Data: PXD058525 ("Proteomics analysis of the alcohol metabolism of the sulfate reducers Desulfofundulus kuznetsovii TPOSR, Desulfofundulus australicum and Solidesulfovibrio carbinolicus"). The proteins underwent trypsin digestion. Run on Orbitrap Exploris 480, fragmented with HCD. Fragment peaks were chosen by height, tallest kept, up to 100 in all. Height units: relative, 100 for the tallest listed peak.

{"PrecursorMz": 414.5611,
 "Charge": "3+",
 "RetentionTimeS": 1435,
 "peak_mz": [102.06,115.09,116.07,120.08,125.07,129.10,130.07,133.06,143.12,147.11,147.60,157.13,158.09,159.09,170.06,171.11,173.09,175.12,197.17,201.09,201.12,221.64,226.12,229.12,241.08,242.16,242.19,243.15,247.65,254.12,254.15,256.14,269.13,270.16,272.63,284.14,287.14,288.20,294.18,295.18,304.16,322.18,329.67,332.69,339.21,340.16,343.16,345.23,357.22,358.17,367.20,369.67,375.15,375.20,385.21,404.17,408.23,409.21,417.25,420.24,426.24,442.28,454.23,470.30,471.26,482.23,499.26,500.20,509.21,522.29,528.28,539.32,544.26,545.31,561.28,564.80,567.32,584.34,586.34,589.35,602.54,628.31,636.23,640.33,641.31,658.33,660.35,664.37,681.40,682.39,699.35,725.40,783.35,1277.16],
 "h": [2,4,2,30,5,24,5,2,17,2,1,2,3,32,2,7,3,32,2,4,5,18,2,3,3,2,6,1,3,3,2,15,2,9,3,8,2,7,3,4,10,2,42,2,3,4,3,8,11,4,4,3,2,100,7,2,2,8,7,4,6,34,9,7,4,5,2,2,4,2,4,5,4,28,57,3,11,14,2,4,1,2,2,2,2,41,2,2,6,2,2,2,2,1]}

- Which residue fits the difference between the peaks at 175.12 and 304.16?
  Spacing 129.04 -> glutamate (E), residue mass 129.04.

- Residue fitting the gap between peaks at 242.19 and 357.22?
  It works out to 115.03, which fits aspartate (D) (residue mass 115.03).

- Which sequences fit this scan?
  LKDLNPWAER (confident, 99%)

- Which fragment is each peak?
  375.20 is y3, 561.28 is y4, 329.67 is y5^2+, 658.33 is y5, 175.12 is y1, 159.09 is imm. W, 584.34 is b5, 357.22 is b3, 567.32 is b5-NH3, 304.16 is y2, 470.30 is b4, 242.19 is b2, 681.40 is b6, 201.12 is internal-DL-CO, 471.26 is internal-KDLN, 201.09 is internal-AE, 358.17 is y3-NH3, 544.26 is y4-NH3, 272.63 is y4-NH3^2+, 173.09 is internal-AE-CO, 158.09 is y1-NH3, 564.80 is y9^2+, 229.12 is internal-DL, 343.16 is internal-DLN, 339.21 is b3-H2O, 102.06 is imm. E, 641.31 is y5-NH3, 664.37 is b6-NH3, 640.33 is y5-H2O, 287.14 is y2-NH3, 332.69 is b6-NH3^2+